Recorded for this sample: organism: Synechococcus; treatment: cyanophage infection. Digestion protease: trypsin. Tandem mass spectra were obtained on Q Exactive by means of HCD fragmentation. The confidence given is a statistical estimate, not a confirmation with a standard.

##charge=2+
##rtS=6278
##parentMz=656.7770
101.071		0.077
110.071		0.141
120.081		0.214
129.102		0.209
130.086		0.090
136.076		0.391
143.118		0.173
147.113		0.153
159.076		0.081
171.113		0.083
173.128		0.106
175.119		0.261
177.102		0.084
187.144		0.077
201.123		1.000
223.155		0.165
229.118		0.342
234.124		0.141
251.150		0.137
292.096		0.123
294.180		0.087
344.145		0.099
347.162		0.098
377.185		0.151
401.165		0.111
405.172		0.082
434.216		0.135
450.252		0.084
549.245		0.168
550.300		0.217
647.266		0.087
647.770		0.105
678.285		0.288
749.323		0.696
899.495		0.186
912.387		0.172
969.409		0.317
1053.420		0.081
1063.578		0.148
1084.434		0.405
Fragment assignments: 175.119 [y1], 434.216 [y3], 549.245 [y4], 678.285 [y5], 749.323 [y6], 912.387 [y7], 969.409 [y8], 1084.434 [y9], 229.118 [b2], 344.145 [b3], 401.165 [b4], 201.123 [a2], 647.770 [parent-H2O++], 136.076 [immonium Y]
Best candidate: DLDGYAEDC(+57.02)VR
Match confidence: firm, 99%
Other contenders: none close
PTMs: carbamidomethylation on C9; Calculated monoisotopic mass: 1311.5401 Da; Matched intensity: 58%; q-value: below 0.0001; Measured neutral mass: 1311.539 Da; Stretches of unproven order: D1-L2, C9-V10